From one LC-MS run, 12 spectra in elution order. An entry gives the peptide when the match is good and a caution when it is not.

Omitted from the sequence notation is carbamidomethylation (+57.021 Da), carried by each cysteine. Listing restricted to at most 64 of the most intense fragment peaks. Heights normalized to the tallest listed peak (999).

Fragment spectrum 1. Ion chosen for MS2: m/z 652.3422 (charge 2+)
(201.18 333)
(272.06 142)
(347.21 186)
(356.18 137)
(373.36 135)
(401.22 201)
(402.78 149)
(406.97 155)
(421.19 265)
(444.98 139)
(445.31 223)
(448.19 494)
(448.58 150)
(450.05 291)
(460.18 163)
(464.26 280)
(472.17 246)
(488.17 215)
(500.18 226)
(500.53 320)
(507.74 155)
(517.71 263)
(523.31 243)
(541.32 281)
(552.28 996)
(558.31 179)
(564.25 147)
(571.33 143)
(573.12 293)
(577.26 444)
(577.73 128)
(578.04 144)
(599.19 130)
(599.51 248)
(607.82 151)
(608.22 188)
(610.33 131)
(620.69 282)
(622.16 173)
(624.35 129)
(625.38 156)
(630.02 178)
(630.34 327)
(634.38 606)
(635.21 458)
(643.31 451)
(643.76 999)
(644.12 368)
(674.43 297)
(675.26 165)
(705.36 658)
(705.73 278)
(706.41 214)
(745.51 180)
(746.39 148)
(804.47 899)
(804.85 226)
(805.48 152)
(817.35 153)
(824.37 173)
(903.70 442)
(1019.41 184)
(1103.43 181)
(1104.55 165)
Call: AEAEVVKETATR
P(correct): 0.99
Elemental formula: C54H94N16O21; Precursor mass error: -6.2 ppm; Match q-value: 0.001; Species: Prymnesium parvum; Measured neutral mass: 1302.670 Da; Peptide ends: one end was not made by the enzyme
Fragment annotation: b2 (201.18), b3 (272.06), y3 (347.21), a4 (373.36), b4 (401.22), y7(2+) (402.78), y4 (448.19), b5 (500.53), y10(2+) (552.28), y5 (577.26), b6 (599.51), precursor-H2O(2+) (643.76), y6 (705.36), y7 (804.47), y8 (903.70)

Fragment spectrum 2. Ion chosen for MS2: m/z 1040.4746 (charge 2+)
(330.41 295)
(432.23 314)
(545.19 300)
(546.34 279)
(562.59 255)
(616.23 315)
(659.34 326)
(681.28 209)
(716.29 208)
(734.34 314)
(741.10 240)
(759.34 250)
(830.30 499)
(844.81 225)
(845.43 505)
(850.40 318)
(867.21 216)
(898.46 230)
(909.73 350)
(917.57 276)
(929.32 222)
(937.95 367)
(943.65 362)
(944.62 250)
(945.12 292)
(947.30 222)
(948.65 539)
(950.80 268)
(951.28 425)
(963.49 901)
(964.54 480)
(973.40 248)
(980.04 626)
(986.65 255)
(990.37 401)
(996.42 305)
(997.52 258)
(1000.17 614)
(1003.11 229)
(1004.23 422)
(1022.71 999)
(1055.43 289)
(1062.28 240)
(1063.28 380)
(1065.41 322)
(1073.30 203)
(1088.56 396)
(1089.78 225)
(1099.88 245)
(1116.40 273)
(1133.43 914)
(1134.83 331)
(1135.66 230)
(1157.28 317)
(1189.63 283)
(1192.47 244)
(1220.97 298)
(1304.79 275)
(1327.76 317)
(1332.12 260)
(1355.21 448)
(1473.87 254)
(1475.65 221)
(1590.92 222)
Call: QSESGDGDAVAVTQTSSSPQK via the M+1 peak
P(correct): 0.90
Elemental formula: C82H135N25O38; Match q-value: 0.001; Species: Prymnesium parvum; Measured neutral mass: 2078.935 Da (M+1 peak)
Fragment annotation: b4 (432.23), y7-H2O (716.29), y7 (734.34), b8-NH3 (759.34), b9-NH3 (830.30), b10-NH3 (929.32), y9 (963.49), y9 13C (964.54), b12 (1116.40), y11 (1133.43), y15 (1475.65), y16 (1590.92)

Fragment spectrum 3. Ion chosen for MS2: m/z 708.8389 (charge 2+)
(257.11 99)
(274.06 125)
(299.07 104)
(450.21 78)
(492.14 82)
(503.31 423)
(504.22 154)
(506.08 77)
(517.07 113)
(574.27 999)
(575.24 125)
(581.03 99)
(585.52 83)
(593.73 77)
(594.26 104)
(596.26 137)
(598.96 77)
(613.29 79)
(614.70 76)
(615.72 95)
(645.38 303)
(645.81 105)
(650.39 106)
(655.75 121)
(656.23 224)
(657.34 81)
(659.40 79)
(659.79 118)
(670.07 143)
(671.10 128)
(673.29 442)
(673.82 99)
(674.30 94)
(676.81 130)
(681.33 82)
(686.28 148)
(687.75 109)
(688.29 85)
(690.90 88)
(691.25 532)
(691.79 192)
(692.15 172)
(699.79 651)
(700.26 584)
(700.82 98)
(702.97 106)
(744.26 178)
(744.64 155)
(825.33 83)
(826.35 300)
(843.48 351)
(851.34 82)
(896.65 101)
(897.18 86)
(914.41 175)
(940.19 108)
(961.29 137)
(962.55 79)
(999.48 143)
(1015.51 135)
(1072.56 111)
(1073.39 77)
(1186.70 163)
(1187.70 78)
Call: MVNGN(deam)GVAVAPDGSK
P(correct): 0.90
Elemental formula: C58H97N17O22S; Precursor mass error: -5.8 ppm; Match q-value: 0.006; Species: Prymnesium parvum; Measured neutral mass: 1415.663 Da
Fragment annotation: y3-NH3 (274.06), y5 (503.31), y5 13C (504.22), b5 (517.07), y6 or b6 (574.27), y13(2+) (593.73), b7-NH3 or y7-NH3 (656.23), y7 or b7 (673.29), precursor-H2O(2+) (699.79), b8 or y8 (744.26), b9-H2O or y9-H2O (825.33), b9-NH3 or y9-NH3 (826.35), y9 (843.48), b10 (914.41), y11 (1015.51), y12 (1072.56), y12 13C (1073.39), y13 (1186.70), y13 13C (1187.70)

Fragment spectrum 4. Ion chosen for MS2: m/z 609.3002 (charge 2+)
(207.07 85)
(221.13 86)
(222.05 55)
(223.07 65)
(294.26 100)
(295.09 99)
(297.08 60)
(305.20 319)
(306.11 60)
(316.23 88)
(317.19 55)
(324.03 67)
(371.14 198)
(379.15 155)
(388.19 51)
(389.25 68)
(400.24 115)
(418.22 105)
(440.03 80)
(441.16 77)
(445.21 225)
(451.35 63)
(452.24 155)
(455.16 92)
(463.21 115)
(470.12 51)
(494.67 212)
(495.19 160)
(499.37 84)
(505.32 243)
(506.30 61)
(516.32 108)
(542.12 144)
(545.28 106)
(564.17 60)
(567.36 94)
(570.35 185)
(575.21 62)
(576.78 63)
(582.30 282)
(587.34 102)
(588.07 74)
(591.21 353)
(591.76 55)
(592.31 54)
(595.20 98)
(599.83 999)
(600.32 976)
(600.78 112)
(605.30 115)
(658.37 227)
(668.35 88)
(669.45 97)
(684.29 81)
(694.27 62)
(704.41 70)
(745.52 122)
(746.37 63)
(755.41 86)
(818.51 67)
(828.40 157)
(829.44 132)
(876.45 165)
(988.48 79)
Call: QPDMSAAAGAAVK via the M+1 peak
P(correct): 0.99
Elemental formula: C50H85N15O18S; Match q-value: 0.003; Species: Prymnesium parvum; Measured neutral mass: 1216.586 Da (M+1 peak)
Fragment annotation: y7(2+) (294.26), y3 (317.19), b3-NH3 (324.03), y4 (388.19), y5 (445.21), b4-NH3 (455.16), y6 (516.32), b5-NH3 (542.12), y7-NH3 (570.35), y7 (587.34), precursor-H2O(2+) (599.83), y8 (658.37), b7-NH3 (684.29), y9 (745.52), y9 13C (746.37), y10 (876.45)

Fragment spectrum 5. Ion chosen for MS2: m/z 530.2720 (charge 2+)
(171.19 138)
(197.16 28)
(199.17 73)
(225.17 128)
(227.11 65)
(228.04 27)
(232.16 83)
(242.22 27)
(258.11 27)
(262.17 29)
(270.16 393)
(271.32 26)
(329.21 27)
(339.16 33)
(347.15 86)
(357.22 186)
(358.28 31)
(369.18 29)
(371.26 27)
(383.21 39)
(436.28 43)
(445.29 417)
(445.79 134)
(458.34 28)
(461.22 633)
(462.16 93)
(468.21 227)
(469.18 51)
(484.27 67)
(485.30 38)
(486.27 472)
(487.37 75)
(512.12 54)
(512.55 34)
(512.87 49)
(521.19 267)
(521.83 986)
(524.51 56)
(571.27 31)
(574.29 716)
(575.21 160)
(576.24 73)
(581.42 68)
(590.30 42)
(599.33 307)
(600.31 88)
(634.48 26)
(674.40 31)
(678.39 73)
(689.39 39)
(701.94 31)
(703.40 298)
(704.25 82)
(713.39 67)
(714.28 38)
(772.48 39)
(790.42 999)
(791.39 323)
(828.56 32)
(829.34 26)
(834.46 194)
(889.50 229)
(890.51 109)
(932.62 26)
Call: GLVSEINN(deam)GR
P(correct): 0.98
Elemental formula: C43H74N14O17; Precursor mass error: -5.8 ppm; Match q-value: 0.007; Measured neutral mass: 1058.529 Da
Fragment annotation: b2 (171.19), y2 (232.16), a3 (242.22), b3 (270.16), b4-H2O (339.16), y3 (347.15), b4 (357.22), b4 13C (358.28), y8(2+) (445.29), y4 (461.22), y4 13C (462.16), b5-H2O (468.21), b5-H2O 13C (469.18), b5 (486.27), b5 13C (487.37), precursor-H2O(2+) (521.19), y5 (574.29), y5 13C (575.21), b6-H2O (581.42), b6 (599.33), b6 13C (600.31), y6 (703.40), y6 13C (704.25), b7 (713.39), b7 13C (714.28), y7 (790.42), y7 13C (791.39), b8 (828.56), y8 (889.50), y8 13C (890.51)

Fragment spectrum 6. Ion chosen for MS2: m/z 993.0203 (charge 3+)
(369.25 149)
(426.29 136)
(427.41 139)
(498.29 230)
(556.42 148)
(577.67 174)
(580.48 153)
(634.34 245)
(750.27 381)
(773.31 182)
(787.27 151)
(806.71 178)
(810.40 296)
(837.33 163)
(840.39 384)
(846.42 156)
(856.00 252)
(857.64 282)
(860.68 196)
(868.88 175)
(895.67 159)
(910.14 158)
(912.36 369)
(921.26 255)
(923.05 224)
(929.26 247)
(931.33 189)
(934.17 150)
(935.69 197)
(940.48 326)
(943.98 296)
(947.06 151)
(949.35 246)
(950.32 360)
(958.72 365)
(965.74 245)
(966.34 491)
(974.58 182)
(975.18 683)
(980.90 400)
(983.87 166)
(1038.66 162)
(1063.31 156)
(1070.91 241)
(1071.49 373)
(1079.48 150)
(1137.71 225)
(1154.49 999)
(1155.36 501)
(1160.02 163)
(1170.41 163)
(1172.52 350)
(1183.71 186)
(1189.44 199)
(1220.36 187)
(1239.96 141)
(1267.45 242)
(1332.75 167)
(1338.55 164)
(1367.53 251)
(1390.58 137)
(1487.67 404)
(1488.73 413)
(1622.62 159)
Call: DGECDDSGPGSEGNTCALGSDCTDCSPR via the M+1 peak
P(correct): 0.90
Elemental formula: C109H170N36O54S4; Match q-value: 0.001; Species: Prymnesium parvum; Measured neutral mass: 2976.039 Da (M+1 peak)
Fragment annotation: y10(2+) (577.67), y5 (634.34), y13(2+) (750.27), b17-H2O(2+) (846.42), y15(2+) (857.64), b19-H2O(2+) (931.33), b19(2+) (940.48), y17(2+) (950.32), b20-H2O(2+) (975.18), b20(2+) (983.87), y20(2+) (1070.91), y9-H2O (1079.48), y10 (1154.49), y10 13C (1155.36), y11 (1267.45), y12 (1338.55)

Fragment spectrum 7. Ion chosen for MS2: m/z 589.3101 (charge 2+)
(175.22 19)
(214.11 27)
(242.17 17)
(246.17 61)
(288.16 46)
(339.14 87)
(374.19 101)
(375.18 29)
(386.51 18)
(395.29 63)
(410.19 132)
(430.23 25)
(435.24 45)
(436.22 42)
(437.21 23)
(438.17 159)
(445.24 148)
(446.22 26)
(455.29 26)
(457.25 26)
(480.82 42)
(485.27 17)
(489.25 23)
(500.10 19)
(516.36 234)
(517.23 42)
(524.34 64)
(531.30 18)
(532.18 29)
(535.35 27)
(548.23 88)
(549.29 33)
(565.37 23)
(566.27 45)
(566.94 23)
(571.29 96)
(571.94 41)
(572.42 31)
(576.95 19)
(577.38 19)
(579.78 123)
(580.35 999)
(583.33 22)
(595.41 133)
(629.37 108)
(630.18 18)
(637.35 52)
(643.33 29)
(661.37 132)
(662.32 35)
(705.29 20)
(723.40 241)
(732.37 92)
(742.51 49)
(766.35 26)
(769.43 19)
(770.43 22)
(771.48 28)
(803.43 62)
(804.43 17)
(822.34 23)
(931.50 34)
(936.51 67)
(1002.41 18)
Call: DTAM(ox)LIAAQAR via the M+1 peak
P(correct): 0.90
Elemental formula: C48H85N15O17S; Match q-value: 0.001; Species: Prymnesium parvum; Measured neutral mass: 1176.606 Da (M+1 peak)
Fragment annotation: y1 (175.22), y2 (246.17), b3 (288.16), y3 (374.19), y3 13C (375.18), b4 (435.24), y4 (445.24), y4 13C (446.22), y9(2+) (480.82), y5 (516.36), y5 13C (517.23), b5 (548.23), b5 13C (549.29), precursor-H2O(2+) (579.78), y6 (629.37), y6 13C (630.18), b6-H2O (643.33), b6 (661.37), b6 13C (662.32), b7 (732.37), y7 (742.51), b8 (803.43), b8 13C (804.43), b9 (931.50)

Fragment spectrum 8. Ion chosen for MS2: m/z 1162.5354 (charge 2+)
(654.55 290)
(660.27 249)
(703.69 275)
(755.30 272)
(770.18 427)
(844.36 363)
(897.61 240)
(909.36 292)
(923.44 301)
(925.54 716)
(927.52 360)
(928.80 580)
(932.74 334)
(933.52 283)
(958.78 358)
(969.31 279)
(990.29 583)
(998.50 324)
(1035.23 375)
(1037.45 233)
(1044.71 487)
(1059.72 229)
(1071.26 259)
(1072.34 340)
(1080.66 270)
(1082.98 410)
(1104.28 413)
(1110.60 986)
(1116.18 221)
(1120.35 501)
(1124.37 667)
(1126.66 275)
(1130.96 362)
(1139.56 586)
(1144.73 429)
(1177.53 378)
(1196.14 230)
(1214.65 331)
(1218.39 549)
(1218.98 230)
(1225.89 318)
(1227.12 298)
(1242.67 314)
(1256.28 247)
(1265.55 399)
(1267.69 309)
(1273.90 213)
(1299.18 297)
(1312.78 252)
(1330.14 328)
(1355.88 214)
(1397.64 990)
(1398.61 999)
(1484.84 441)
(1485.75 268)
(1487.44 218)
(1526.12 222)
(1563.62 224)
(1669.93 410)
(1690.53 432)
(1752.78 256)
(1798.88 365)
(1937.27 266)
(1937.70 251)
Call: QAYYAGGQGQNGGGSGQEILDPR via the M+1 peak
P(correct): 0.55
Measured neutral mass: 2323.056 Da (M+1 peak)
Fragment annotation: b6 (654.55), y8 (927.52), y15 (1484.84), y15 13C (1485.75), b17-H2O (1563.62), y17 (1669.93)

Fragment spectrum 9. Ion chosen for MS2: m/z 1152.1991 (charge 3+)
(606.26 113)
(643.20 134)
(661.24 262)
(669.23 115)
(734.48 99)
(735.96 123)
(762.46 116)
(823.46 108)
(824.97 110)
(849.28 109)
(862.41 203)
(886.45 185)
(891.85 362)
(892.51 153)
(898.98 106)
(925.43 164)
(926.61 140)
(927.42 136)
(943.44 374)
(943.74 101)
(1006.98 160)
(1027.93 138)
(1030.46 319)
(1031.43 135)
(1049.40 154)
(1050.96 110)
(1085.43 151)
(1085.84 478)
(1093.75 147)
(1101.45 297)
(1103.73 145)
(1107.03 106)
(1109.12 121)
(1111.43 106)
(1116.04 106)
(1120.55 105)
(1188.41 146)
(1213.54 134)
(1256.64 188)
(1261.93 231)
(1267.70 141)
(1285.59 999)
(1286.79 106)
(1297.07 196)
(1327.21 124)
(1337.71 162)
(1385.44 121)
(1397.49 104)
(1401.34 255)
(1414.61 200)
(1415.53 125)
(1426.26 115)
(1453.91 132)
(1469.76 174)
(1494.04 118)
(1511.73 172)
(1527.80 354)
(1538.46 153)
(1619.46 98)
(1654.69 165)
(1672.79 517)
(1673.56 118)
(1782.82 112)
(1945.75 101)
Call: LLGLAGEHAPPADEDDAPSAGGGAP(ox)AASGGPAGSPSDAK
P(correct): 0.35
Measured neutral mass: 3453.575 Da
Fragment annotation: y7-H2O or y15(2+) (643.20), y7 (661.24), y18(2+) (735.96), b9 (862.41), y10 (886.45), y22(2+) (891.85), y11-H2O (925.43), y11 (943.44), y12 (1030.46), y12 13C (1031.43), b24(2+) (1085.84), y13 (1101.45), y26(2+) (1107.03), b27(2+) (1213.54), b28(2+) (1256.64), y15 (1285.59), y30(2+) (1297.07), b32(2+) (1397.49), y32(2+) (1401.34), b33(2+) (1426.26), b34(2+) (1469.76), y34(2+) (1494.04), y19 (1527.80), b37(2+) (1619.46), b38(2+) or b17-H2O (1654.69), b17 (1672.79), y22 (1782.82)

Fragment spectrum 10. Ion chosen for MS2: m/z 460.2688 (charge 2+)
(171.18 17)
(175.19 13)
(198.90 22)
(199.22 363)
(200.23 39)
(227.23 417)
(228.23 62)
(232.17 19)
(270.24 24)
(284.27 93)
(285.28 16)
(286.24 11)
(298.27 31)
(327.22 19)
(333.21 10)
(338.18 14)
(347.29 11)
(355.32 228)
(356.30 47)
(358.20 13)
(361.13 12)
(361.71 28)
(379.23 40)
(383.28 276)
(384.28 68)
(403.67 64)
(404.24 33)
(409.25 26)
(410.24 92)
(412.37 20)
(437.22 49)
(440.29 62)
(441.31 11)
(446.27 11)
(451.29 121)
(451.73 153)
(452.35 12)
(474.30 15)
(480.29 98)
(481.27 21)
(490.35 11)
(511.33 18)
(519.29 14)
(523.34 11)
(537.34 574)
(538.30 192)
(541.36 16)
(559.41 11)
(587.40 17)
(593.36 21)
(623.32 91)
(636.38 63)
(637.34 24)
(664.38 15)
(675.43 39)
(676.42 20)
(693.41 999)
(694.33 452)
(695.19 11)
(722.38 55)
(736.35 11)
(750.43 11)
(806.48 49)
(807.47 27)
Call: ILGVGTFGR
P(correct): 0.99
Elemental formula: C42H70N12O11; Precursor mass error: -6.1 ppm; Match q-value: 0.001; Species: Prymnesium parvum; Measured neutral mass: 918.523 Da; Peptide ends: one end was not made by the enzyme
Fragment annotation: a2 (199.22), b2 (227.23), b3 (284.27), a4 (355.32), y3 (379.23), b4 (383.28), b4 13C (384.28), a5 (412.37), b5 (440.29), b5 13C (441.31), precursor-H2O(2+) (451.29), y4 (480.29), y4 13C (481.27), y5 (537.34), y5 13C (538.30), y6 (636.38), y6 13C (637.34), y7-H2O (675.43), y7 (693.41), y7 13C (694.33), y8 (806.48), y8 13C (807.47)

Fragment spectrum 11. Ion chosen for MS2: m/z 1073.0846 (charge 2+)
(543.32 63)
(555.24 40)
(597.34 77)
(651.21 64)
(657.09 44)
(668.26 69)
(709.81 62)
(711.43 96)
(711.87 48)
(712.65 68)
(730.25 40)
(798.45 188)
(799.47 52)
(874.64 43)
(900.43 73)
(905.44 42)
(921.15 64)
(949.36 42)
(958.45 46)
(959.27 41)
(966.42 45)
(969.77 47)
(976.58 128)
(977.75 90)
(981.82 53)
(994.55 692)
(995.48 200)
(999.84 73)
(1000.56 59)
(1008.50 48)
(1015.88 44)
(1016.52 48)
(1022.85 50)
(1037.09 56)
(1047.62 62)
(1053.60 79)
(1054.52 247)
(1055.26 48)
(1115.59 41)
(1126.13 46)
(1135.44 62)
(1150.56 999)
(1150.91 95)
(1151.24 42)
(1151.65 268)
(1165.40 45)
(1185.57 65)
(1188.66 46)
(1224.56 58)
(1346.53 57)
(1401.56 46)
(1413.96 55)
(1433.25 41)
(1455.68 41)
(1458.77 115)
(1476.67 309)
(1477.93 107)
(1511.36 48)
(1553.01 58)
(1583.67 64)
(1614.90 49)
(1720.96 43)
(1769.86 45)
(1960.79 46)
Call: LVLVGDAPTQPPSASPAPASLR via the M+1 peak
P(correct): 0.99
Elemental formula: C95H158N26O30; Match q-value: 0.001; Species: Prymnesium parvum; Measured neutral mass: 2144.155 Da (M+1 peak)
Fragment annotation: y5 (543.32), b7 (668.26), y7 (711.43), y8 (798.45), y8 13C (799.47), b10-H2O (976.58), b10-H2O 13C (977.75), b10 (994.55), b10 13C (995.48), y11 (1053.60), y12 (1150.56), b12 (1188.66), y15-H2O (1458.77), y15 (1476.67), b19 (1769.86)

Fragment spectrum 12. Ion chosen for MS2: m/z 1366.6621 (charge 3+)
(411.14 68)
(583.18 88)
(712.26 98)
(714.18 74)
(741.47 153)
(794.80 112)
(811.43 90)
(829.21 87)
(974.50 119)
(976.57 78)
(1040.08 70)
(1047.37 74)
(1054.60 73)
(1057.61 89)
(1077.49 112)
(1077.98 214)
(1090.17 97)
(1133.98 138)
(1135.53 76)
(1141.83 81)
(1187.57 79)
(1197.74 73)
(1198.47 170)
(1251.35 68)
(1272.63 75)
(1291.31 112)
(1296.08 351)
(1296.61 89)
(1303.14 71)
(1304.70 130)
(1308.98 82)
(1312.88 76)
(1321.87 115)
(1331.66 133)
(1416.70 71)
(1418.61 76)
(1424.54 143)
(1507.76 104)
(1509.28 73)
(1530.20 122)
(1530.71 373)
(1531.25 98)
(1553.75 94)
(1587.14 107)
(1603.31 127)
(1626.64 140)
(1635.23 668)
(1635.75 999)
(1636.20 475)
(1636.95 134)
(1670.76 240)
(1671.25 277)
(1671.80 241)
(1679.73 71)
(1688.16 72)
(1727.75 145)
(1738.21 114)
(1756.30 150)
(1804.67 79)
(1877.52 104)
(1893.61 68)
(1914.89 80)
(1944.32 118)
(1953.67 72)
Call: MLVENGLAPLPNDAAPVQISSWM(ox)GGDRDGN(deam)PNVTSTVTR via the M+1 peak
P(correct): 0.80
Other possibilities: MLVENGLAPLPNDAAPVQISSWM(ox)GGDRDGNPN(deam)VTSTVTR via the M+1 peak (confidence 0.05)
Species: Prymnesium parvum; Measured neutral mass: 4096.964 Da (M+1 peak)
Fragment annotation for the leading candidate: b8-NH3 (811.43), y9 (974.50), y20(2+) (1077.98), y21(2+) (1133.98), b11 (1135.53), y22(2+) (1198.47), y24(2+) (1296.08), y25(2+) or b26-H2O(2+) (1331.66), y27(2+) (1424.54), y29(2+) (1530.71), y30(2+) (1587.14), y31(2+) (1635.75), y32(2+) (1671.25), y33(2+) (1727.75), y34(2+) (1756.30), y36(2+) (1877.52)

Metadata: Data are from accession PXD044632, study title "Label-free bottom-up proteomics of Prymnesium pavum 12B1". organism=Prymnesium parvum. Experimental condition: strain: 12B1; material: lyophilized cell pellet; extract: tryptic peptides (urea/SDS lysate). Digestion enzyme: trypsin. Mass spectrometer Orbitrap Fusion, fragmentation CID. Fragments were measured at unit resolution, so match them within 0.5 m/z.